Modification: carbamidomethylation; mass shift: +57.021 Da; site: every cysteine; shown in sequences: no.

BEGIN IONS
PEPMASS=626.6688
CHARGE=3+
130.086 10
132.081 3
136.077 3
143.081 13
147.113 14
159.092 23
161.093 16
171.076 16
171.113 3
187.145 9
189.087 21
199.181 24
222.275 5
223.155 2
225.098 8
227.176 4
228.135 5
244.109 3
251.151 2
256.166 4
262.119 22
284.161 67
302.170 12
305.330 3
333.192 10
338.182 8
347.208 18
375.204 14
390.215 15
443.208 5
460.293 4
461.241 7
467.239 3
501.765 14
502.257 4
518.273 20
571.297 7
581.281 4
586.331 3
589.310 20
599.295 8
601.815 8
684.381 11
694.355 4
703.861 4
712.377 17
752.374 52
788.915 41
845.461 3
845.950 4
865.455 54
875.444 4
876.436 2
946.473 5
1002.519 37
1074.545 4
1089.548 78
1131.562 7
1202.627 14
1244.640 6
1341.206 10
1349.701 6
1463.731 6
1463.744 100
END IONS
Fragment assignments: 147.11 y1; 333.19 y2; 390.22 y3; 518.27 y5; 589.31 y6; 752.37 y7; 865.46 y8; 1002.52 y9; 501.77 y9^2+; 1089.55 y10; 1202.63 y11; 601.82 y11^2+; 1349.70 y12; 703.86 y13^2+; 1463.74 y14; 788.92 y15^2+; 845.46 y16^2+; 189.09 b2; 302.17 b3; 130.09 y1-17; 171.08 b2-18; 284.16 b3-18; 161.09 a2; 171.11 int IG; 199.18 int II-28; 223.16 int HL-28; 225.10 int SH; 227.18 int II; 228.14 int IGG; 244.11 int GW; 251.15 int HL; 262.12 int GGF; 338.18 int LSH; 375.20 int IGGF; 136.08 imm(Y); 159.09 imm(W)
Possible peptides:
1. STIIGGFLSHLYAGAGWK [99%]
Modifications: none
Intensity explained: 81%
Cleavages seen: 15 of 17
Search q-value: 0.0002
Precursor neutral mass: 1876.985 Da

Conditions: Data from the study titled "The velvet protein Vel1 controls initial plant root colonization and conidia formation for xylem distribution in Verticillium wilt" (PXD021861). Origin (species): Verticillium dahliae JR2. Recorded for this sample: strain: JR2; material: mycelium; medium: potato dextrose medium; time: 72 h growth; extract: GFP-Trap affinity pull-down. Proteins were subjected to digestion with trypsin. Measurements were performed with Q Exactive HF as the instrument. Note that fragments of known charge are reported as if singly charged.